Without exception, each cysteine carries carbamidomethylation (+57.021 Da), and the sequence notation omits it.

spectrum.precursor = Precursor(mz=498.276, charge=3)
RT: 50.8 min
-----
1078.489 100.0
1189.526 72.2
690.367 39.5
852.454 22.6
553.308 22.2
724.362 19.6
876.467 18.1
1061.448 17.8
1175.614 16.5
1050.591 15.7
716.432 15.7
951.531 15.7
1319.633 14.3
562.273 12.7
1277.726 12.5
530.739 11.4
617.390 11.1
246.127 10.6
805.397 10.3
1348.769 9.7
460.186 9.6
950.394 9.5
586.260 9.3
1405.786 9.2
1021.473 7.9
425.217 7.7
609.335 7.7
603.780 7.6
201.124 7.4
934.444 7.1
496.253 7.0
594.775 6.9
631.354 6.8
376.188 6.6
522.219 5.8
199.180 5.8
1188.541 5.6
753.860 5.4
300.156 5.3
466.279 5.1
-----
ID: SGANIVVKDLSSFR, probability 0.99
Share of listed intensity explained: 21%; Backbone bonds with an ion: 9 of 13; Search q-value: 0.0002; From protein: Glycerol-1-phosphatase (RHR2, Q5A7M9); Residues: 211-224; Stretches of unproven order: N4-I5, S11-R14
Labelled peaks:
m/z 425.22: b5-H2O
m/z 496.25: y4
m/z 609.34: y5
m/z 724.36: y6
m/z 852.45: y7
m/z 951.53: y8
m/z 1050.59: y9
m/z 1277.73: y11
m/z 1348.77: y12
m/z 1405.79: y13

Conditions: Material from Candida albicans was analysed. The protease here was trypsin. Instrument | Q Exactive.